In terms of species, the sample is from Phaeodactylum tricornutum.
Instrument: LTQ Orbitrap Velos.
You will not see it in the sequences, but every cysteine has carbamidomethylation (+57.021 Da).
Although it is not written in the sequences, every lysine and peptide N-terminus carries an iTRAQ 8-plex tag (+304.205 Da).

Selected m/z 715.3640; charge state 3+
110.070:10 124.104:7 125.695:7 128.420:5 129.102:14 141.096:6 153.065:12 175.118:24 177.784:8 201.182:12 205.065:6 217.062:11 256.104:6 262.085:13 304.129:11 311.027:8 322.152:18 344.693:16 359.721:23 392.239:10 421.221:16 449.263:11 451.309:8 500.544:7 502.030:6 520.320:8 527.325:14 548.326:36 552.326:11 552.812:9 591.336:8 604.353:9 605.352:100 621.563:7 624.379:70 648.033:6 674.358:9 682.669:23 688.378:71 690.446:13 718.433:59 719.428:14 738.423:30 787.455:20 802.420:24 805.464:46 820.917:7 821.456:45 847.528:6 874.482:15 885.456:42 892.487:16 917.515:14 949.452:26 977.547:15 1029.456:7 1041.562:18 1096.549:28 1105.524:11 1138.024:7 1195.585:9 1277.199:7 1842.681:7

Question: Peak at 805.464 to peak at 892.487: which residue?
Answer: Taking the difference yields 87.023, in agreement with serine (S), residue mass 87.032.

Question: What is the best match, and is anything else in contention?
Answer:
1. SGVGISSM(ox)GVM(ox)NPGLVM(ox)R (prob. 99%)

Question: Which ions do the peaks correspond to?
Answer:
153.07	y2-NH3++
175.12	y1
205.07	int M(ox)G
262.09	int M(ox)N
304.13	int M(ox)GV
322.15	y2
344.69	y6++
392.24	b1
421.22	y3
449.26	b2
527.33	y5-CH4SO
548.33	b3
605.35	b4
624.38	y6-CH4SO
688.38	y6
690.45	a5
718.43	b5
719.43	b5 13C
738.42	y7-CH4SO
787.46	b6-H2O
802.42	y7
805.46	b6
874.48	b7-H2O
885.46	y8-CH4SO
892.49	b7
949.45	y8
1096.55	b9
1105.52	y10

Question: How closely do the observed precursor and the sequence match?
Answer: Error in ppm: -1.9 (calculated m/z 715.3654).

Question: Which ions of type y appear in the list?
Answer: y1, y2, y3, y6, y7, y8 and y10.